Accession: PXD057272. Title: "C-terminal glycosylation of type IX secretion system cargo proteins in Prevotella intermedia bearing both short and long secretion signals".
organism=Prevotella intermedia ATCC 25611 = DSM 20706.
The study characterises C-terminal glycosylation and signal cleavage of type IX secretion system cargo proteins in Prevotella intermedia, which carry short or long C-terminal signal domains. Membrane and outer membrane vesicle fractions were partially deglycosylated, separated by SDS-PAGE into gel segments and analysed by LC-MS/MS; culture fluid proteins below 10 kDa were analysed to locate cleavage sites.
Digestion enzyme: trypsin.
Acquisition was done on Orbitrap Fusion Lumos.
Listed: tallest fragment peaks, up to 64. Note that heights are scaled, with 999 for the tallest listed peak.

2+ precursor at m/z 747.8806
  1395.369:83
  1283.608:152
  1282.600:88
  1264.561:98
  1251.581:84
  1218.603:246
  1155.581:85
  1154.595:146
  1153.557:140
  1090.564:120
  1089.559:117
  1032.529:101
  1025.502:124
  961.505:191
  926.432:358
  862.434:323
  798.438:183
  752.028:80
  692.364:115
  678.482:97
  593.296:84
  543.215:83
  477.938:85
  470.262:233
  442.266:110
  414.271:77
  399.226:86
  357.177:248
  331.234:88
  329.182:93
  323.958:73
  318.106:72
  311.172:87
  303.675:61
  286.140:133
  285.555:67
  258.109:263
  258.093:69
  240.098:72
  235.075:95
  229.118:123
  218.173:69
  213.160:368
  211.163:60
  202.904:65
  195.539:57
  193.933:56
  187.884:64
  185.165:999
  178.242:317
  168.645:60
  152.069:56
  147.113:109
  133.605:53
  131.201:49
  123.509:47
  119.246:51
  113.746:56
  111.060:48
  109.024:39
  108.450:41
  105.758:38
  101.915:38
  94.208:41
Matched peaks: y1 +K (147.11), y3 +AL (331.23), y5 +DM(+15.99) (593.30), y6 +V (692.36), y8 +SM(+15.99) (926.43), y9 +V (1025.50), y11 +GA (1153.56), y12 +E (1282.60), b2 +IV (213.16), b4 +EG (399.23), b5 +A (470.26), y4-CH4SO (414.27), y8-CH4SO (862.43), y9-CH4SO (961.51), y11-CH4SO (1089.56), y12-CH4SO (1218.60), a2 (185.17), a5 (442.27), int EGA-H2O (240.10), int EGA (258.11), int VEG (286.14), int VEGA (357.18), y11-CH4SO isotope (1090.56)
Suggested sequence: IVEGAVSM(+15.99)VDM(+15.99)ALK
Conf.: almost certain, 99%
Modifications: oxidation on M8 and oxidation on M11; Calculated monoisotopic mass: 1493.7470 Da; Error: -0.2 ppm; Intensity explained: 59%; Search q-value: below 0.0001